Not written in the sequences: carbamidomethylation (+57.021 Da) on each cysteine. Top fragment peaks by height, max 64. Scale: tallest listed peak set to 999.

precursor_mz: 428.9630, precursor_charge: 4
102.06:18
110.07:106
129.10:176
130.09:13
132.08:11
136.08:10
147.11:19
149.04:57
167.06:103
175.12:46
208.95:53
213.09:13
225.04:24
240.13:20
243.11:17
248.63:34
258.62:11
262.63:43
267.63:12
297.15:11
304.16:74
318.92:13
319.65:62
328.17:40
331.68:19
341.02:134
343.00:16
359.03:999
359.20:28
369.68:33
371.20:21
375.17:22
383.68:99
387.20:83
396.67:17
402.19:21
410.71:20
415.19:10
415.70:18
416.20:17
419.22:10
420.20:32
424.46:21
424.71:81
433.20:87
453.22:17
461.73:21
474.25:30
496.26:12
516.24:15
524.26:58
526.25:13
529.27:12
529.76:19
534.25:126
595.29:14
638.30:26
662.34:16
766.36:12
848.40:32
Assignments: 175.12 -> y1, 304.16 -> y2, 433.20 -> y3, 534.25 -> y4, 267.63 -> y4++, 662.34 -> y5, 331.68 -> y5++, 848.40 -> y7, 424.71 -> y7++, 474.25 -> y8++, 595.29 -> y10++, 387.20 -> b3, 524.26 -> b4, 262.63 -> b4++, 638.30 -> b5, 319.65 -> b5++, 766.36 -> b6, 383.68 -> b6++, 461.73 -> b8++, 526.25 -> b9++, 415.19 -> y3-H2O, 516.24 -> y4-H2O, 258.62 -> y4-H2O++, 415.70 -> y7-H2O++, 416.20 -> y7-NH3++, 529.27 -> y9-H2O++, 529.76 -> y9-NH3++, 375.17 -> b6-NH3++, 453.22 -> b8-NH3++, 496.26 -> a4, 424.46 -> precursor-H2O++++, 102.06 -> immonium E, 110.07 -> immonium H
Suggested sequence: RTEHNQVGEKTEER (confidence 99%)
Elemental formula: C68H113N25O27; Intensity explained: 39%; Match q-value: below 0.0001; Protein: Isoform Gamma of Lamina-associated polypeptide 2, isoforms beta/delta/epsilon/gamma (Tmpo, Q61029-4); Location: 215-228

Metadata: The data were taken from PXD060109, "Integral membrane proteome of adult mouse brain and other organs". Organism of origin: Mus musculus. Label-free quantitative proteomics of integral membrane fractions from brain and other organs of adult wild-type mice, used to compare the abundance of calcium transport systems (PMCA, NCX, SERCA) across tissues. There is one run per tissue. Sample details: genotype: wild type; material: lung; extract: integral membrane fraction (carbonate-extracted); time: adult. Enzyme used for proteolysis: trypsin.